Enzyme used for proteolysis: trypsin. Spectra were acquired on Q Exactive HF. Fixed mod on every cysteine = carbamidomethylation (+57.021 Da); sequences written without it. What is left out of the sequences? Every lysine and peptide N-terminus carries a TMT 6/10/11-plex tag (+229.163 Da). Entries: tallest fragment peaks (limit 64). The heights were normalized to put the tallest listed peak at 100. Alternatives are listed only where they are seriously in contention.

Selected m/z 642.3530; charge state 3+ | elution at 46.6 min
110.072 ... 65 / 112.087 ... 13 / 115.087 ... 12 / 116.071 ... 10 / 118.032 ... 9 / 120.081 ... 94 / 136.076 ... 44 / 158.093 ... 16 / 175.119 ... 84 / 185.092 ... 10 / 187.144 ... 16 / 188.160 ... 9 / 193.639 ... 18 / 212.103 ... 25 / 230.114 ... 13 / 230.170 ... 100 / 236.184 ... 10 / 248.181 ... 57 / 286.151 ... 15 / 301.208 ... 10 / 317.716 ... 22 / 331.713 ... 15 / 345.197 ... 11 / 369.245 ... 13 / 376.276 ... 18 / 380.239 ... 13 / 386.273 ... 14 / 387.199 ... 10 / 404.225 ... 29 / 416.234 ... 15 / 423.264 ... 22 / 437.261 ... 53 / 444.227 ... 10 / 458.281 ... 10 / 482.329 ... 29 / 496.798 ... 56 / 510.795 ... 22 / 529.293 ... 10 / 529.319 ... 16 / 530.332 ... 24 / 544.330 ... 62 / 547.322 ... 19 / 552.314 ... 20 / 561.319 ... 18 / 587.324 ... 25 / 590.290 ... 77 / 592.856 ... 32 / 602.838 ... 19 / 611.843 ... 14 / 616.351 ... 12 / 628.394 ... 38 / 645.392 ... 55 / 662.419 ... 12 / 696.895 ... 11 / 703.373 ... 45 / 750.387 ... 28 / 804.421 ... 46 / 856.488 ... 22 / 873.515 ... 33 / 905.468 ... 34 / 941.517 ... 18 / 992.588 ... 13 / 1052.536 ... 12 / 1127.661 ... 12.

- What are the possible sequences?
  RIYPNFTTLGETQR
Assignment confidence: 99%
Could also be: none close

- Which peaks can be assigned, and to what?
  112.09 is imm. R-NH3 | 120.08 is imm. F | 136.08 is imm. Y | 158.09 is y1-NH3 | 175.12 is y1 | 193.64 is b1^2 | 212.10 is int PN | 230.11 is int TQ | 230.17 is intact tag | 286.15 is y2-NH3 | 331.71 is b3^2 | 380.24 is b4^2 | 386.27 is b1 | 387.20 is y3-NH3 | 404.23 is y3 | 437.26 is b5^2 | 482.33 is b2-NH3 | 510.80 is b6^2 | 552.31 is b7-H2O^2 | 561.32 is b7^2 | 590.29 is y5 | 602.84 is b8-H2O^2 | 611.84 is b8^2 | 645.39 is b3-NH3 | 662.42 is b3 | 696.90 is b10^2 | 703.37 is y6 | 804.42 is y7 | 856.49 is b5-NH3 | 873.52 is b5 | 905.47 is y8 | 1052.54 is y9

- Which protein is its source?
  Uncharacterized protein (sek0041, Q8GA99), residues 163 to 176; it is shared, with other genes numbering 2.